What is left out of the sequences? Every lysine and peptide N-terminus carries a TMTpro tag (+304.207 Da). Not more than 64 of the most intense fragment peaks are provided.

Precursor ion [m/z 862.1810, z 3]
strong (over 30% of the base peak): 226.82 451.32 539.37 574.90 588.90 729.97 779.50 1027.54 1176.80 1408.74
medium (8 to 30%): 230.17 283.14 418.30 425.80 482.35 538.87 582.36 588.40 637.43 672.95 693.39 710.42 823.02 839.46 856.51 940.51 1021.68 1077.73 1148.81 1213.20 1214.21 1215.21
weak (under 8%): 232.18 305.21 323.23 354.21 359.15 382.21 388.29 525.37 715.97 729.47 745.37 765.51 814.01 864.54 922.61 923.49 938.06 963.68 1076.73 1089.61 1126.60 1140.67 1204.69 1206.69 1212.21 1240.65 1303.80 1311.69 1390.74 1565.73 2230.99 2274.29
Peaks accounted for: b5(2+) = 588.90, b4(2+) = 539.37, b8(2+) = 729.97, y6 = 1027.54, y1 = 451.32, y10 = 1408.74, b5 = 1176.80, b9(2+) = 779.50, y2 = 582.36, y3 = 710.42, b4 = 1077.73, y5 = 940.51, y4 = 839.46, b10(2+) = 823.02, b3(2+) = 482.35, b1 = 418.30, b7(2+) = 672.95, prec-17(3+) = 856.51, internal-PAN = 283.14, y3-17 = 693.39, b6(2+) = 637.43, b2(2+) = 425.80, a5 = 1148.81, y8 = 1240.65, b10-18(2+) = 814.01, y7 = 1126.60, b11-18(2+) = 864.54, b12(2+) = 938.06, y9 = 1311.69, internal-TEQ = 359.15, y5-17 = 923.49, y10-18 = 1390.74, intact tag = 305.21, internal-NVPA = 382.21, b3 = 963.68
ID: LKLNVPANVSTEQMK
Match confidence: 0.99
Modified residues: only the fixed ones | Explained intensity: 71% | Cleavages seen: 14 of 14 | Measured neutral mass: 2583.521 Da | Residues whose order the peaks leave open: none

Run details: Protein cleavage by trypsin. MS/MS acquired on Orbitrap Fusion Lumos.